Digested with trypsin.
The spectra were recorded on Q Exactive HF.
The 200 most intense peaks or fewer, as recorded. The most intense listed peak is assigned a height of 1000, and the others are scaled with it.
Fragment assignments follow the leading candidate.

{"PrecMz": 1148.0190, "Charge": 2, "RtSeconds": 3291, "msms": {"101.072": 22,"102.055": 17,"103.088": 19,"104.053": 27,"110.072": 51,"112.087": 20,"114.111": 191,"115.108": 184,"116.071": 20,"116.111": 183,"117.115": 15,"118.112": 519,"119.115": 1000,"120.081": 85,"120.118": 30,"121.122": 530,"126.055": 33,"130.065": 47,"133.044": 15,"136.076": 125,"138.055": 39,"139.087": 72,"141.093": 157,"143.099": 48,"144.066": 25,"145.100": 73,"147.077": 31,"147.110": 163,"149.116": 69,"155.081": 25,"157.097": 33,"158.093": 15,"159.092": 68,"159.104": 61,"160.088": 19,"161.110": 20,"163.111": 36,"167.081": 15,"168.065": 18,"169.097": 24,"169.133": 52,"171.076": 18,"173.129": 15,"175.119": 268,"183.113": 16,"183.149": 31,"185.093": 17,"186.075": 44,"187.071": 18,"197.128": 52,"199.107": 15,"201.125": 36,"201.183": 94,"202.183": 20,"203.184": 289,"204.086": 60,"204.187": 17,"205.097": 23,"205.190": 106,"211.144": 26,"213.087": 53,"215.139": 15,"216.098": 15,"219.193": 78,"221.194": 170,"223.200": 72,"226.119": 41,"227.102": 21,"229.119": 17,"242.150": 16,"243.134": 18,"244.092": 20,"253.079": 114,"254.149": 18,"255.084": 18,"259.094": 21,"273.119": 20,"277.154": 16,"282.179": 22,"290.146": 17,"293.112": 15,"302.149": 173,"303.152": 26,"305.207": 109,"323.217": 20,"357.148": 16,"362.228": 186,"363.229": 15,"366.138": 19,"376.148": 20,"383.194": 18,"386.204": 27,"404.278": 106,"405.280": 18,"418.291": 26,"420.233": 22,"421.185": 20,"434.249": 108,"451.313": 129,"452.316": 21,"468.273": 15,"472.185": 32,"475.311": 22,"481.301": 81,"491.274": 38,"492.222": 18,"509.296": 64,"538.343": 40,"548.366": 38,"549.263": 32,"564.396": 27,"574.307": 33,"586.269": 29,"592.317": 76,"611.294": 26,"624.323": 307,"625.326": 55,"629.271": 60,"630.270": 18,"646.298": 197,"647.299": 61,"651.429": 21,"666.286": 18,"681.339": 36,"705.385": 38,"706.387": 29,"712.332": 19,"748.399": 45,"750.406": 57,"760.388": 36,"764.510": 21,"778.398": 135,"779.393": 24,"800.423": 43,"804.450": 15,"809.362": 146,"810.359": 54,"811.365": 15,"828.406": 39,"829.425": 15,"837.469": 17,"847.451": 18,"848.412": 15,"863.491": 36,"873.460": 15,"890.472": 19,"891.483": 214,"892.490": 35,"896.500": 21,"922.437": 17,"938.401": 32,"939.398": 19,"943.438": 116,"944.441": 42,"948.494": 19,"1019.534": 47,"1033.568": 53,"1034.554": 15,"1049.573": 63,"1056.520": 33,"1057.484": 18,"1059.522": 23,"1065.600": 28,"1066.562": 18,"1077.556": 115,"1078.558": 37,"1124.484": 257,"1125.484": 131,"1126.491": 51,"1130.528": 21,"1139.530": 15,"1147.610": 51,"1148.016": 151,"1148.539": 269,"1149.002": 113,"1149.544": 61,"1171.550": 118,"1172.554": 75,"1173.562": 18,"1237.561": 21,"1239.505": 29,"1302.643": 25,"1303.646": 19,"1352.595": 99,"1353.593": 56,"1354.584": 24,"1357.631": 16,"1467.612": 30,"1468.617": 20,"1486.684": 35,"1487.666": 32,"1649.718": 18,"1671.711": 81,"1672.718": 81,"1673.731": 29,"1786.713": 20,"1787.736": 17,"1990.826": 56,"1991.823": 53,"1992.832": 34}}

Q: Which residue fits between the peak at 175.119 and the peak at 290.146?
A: The match is aspartate (D): gap 115.027, residue mass 115.027.

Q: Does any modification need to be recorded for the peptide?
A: Yes, specifically an iTRAQ 8-plex tag on the N-terminus.

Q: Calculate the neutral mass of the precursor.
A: The m/z less the proton mass (1.00728), all multiplied by 2, is 2294.023 Da.

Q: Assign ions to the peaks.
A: y1+ +R 175.119; y2+ +D 290.146; y3+ +M 421.185; y4+ +A 492.222; y6+ +PG 646.298; y7+ +Y 809.362; y8+ +E 938.401; y9+ +W 1124.484; y10+ +D 1239.505; y11+ +L 1352.595; y12+ +D 1467.612; y14+ +GF 1671.711; y15+ +D 1786.713; b1+ +[iTRAQ8plex]-G 362.228; b2+ +F 509.296; b3+ +D 624.323; b4+ +G 681.339; b5+ +F 828.406; b6+ +D 943.438; b7+ +L 1056.520; b8+ +D 1171.550; b9+ +W 1357.631; b10+ +E 1486.684; b11+ +Y 1649.718; y1-NH3+ 158.093; y2-NH3+ 273.119; y6-NH3+ 629.271; a2+ 481.301; a5+ 800.423; parent++ 1148.016; internal PGA 226.119; internal PGAMD 472.185; imm(E) 102.055; imm(M) 104.053; imm(R-NH3) 112.087; imm(Y) 136.076; imm(W) 159.092; reporter ion 114.111; reporter ion 115.108; reporter ion 116.111; reporter ion 117.115; reporter ion 118.112; reporter ion 119.115; reporter ion 120.118; reporter ion 121.122; b1+ isotope 363.229; b3+ isotope 625.326; y6-NH3+ isotope 630.270; y6+ isotope 647.299; y7+ isotope 810.359; y7+ 2nd isotope 811.365; y8+ isotope 939.398; b6+ isotope 944.441; y9+ isotope 1125.484; y9+ 2nd isotope 1126.491; b8+ isotope 1172.554; b8+ 2nd isotope 1173.562; y11+ isotope 1353.593; y12+ isotope 1468.617; y14+ isotope 1672.718; y14+ 2nd isotope 1673.731

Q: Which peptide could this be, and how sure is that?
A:
  [iTRAQ8plex]-GFDGFDLDWEYPGAMDR: 99%

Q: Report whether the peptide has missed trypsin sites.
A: None present.

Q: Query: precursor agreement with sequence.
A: With a calculated m/z of 1148.0201, the error comes to -1.0 ppm.

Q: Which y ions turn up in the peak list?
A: y1, y2, y3, y4, y6, y7, y8, y9, y10, y11, y12, y14 and y15.